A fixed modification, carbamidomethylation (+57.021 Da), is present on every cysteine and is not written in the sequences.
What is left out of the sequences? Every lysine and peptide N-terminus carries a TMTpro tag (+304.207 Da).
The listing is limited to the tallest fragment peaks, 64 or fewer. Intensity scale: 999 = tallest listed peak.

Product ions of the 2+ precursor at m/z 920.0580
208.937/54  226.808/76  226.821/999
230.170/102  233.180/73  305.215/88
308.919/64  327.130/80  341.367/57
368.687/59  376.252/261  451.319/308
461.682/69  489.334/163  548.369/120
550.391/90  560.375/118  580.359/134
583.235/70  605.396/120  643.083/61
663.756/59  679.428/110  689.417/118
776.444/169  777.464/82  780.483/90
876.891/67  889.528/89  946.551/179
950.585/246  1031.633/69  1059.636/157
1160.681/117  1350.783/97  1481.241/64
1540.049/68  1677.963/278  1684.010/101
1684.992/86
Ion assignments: 451.32 is y1; 580.36 is y2; 679.43 is y3; 780.48 is y4; 950.59 is y6; 1350.78 is y10; 376.25 is b1; 489.33 is b2; 560.38 is b3; 689.42 is b4; 776.44 is b5; 889.53 is b6; 946.55 is b7; 1059.64 is b8; 1160.68 is b9; 1031.63 is a8; 305.22 is intact tag
Peptide candidates:
* ALAESIGITVEK	confident, 99%
Modified residues: only the fixed ones | Chemical formula: C70[13C]14H145N15[15N]4O25 | Mass error: +0.2 ppm | Backbone bonds with an ion: 11 of 11 | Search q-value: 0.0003 | Residues the ladder does not order: none

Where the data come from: The protease here was trypsin. Tandem mass spectra were obtained on Orbitrap Fusion Lumos.